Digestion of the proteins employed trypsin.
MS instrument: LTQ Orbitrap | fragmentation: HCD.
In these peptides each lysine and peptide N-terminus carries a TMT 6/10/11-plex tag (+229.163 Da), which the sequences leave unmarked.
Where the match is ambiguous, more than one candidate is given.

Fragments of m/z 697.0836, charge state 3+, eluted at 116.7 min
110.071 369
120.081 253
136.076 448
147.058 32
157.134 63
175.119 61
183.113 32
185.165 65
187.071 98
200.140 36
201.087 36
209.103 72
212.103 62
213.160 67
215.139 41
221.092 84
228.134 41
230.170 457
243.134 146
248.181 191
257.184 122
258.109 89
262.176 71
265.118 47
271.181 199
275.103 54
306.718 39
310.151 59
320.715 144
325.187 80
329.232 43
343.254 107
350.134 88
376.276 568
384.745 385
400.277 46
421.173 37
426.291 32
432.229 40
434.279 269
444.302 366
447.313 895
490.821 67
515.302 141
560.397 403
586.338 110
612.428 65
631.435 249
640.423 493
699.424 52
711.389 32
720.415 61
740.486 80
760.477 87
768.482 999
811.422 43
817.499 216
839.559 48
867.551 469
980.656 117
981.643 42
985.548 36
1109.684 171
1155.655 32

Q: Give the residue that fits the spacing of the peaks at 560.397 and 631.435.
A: Measured gap 71.038 versus residue mass 71.037: a match to alanine (A).

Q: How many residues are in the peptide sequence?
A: 15 amino acid residues.

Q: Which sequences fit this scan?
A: {"LTPVQVLEYGEAIAK": "very high, 99%"}

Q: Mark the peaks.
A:
mz,ion
768.482,b(5)+
447.313,y(2)+
376.276,y(1)+
640.423,b(4)+
867.551,b(6)+
230.170,intact tag
136.076,imm Y
560.397,y(3)+
444.302,b(2)+
631.435,y(4)+
817.499,y(6)+
1109.684,b(8)+
243.134,int. LE
343.254,b(1)+
187.071,int. GE
258.109,int. GEA
350.134,int. EYG
760.477,y(5)+
221.092,int. YG
325.187,int. PVQ
740.486,a(5)+
213.160,int. VL
185.165,int. VL-CO
612.428,a(4)+
839.559,a(6)+
228.134,int. VQ
215.139,int. LE-CO
421.173,int. YGEA
201.087,int. EA
200.140,int. VQ-CO
426.291,b(2)-H2O+

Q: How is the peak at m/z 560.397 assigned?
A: m/z 560.397 = y(3)+; the last 3 residues (IAK), charge 1+.